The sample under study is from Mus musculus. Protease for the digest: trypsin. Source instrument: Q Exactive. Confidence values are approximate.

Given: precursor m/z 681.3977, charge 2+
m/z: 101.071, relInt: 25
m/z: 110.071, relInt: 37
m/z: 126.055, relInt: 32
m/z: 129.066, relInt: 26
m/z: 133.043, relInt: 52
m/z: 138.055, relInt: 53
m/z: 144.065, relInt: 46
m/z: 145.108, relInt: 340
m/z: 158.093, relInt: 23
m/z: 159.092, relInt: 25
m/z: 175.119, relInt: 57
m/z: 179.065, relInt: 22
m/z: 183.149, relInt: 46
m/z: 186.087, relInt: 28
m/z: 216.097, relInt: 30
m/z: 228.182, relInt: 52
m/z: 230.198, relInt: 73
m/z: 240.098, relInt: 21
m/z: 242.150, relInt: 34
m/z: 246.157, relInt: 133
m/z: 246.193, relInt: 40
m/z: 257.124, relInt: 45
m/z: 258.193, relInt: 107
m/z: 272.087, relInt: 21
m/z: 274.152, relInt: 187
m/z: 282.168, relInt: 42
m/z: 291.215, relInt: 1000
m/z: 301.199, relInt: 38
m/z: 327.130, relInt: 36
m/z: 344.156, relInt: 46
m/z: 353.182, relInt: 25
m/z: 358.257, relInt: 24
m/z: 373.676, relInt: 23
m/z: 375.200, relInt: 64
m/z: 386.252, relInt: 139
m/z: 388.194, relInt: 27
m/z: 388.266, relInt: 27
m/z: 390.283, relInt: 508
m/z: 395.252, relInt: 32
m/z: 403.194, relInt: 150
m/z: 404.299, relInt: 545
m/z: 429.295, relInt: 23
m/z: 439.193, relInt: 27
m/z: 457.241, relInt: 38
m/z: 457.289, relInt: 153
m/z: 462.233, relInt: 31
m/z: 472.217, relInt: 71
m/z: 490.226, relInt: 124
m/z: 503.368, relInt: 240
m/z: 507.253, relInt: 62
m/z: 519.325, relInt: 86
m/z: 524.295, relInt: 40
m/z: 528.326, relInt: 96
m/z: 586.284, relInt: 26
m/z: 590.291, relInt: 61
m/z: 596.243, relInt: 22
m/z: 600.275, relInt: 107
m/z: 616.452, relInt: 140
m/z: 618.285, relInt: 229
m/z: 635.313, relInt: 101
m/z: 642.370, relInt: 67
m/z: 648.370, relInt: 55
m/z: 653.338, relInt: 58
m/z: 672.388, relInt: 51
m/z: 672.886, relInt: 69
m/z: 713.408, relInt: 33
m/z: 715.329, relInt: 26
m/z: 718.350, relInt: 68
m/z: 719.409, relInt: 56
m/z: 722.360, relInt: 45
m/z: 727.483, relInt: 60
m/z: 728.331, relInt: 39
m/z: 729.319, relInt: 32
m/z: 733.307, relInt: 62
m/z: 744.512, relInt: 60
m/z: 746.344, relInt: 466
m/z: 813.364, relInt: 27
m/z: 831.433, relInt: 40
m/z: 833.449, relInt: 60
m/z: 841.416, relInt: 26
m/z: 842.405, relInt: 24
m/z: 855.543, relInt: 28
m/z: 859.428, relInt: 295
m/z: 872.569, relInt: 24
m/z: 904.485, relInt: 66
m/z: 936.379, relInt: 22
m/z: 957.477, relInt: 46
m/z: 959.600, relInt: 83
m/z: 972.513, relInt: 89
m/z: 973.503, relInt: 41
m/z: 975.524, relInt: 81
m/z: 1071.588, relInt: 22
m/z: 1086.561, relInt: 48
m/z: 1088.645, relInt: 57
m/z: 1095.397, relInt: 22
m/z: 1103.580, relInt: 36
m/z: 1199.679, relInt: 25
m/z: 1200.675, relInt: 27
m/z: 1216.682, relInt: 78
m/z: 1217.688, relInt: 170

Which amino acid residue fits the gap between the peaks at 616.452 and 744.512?
The distance between the peaks is 128.060, which fits the residue mass of glutamine (Q), 128.059.

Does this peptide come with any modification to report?
Yes; an iTRAQ 4-plex tag on the N-terminus and an iTRAQ 4-plex tag on K9.

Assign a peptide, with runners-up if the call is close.
1. [+144.1021]-EESQQLIVK[+144.1021]: secure

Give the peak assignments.
- Q immonium, 101.07
- cleaved tag, 145.11
- int(SQ), 216.10
- int(QL), 242.15
- a1, 246.16
- int(QQ), 257.12
- b1, 274.15
- y1, 291.22
- int(SQQ), 344.16
- a2, 375.20
- y2, 390.28
- b2, 403.19
- int(SQQL), 457.24
- a3, 462.23
- b3-H2O, 472.22
- b3, 490.23
- y3, 503.37
- a4, 590.29
- b4-H2O, 600.28
- y4, 616.45
- b4, 618.29
- parent-H2O++, 672.39
- parent-NH3++, 672.89
- a5, 718.35
- y5-NH3, 727.48
- b5-H2O, 728.33
- b5-NH3, 729.32
- y5, 744.51
- b5, 746.34
- a6, 831.43
- b6-H2O, 841.42
- b6-NH3, 842.41
- y6-NH3, 855.54
- b6, 859.43
- y6, 872.57
- y7, 959.60
- b7, 972.51
- b8, 1071.59
- y8, 1088.65

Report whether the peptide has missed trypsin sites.
No, none.